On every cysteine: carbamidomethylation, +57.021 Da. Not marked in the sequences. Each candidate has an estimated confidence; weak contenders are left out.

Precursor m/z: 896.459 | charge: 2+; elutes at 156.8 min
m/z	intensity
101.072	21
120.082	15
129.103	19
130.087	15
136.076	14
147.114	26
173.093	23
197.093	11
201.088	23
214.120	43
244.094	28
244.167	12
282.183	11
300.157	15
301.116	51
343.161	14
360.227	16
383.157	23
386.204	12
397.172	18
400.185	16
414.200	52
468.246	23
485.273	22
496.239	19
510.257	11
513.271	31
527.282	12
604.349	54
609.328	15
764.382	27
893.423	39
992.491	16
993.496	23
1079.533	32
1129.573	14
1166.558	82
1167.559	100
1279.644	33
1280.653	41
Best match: VNEGLISSVECPFGGVK (prob. 0.99)
Theoretical neutral mass: 1790.8873 Da; Explained intensity: 80%; Bond coverage: 12 of 16; Protein match: Succinate-semialdehyde dehydrogenase, mitochondrial (ALDH5A1, P51649); Protein's organism: Homo sapiens; Precursor neutral mass: 1790.903 Da
Labelled peaks:
y1: 147.114
y4: 360.227
y6: 604.349
y7: 764.382
y8: 893.423
y9: 992.491
y10: 1079.533
y11: 1166.558
y12: 1279.644
b2: 214.120
b3: 343.161
b4: 400.185
b5: 513.271
y1-H2O: 129.103
y1-NH3: 130.087
b2-NH3: 197.093
b4-NH3: 383.157
b5-NH3: 496.239
b6-NH3: 609.328
a5: 485.273
internal NE: 244.094
internal EGL: 300.157
internal NEG: 301.116
internal NEGL: 414.200
immonium F: 120.082
y11 M+1: 1167.559
y12 M+1: 1280.653

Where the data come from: The biological material was derived from Homo sapiens. The fragments were produced by HCD.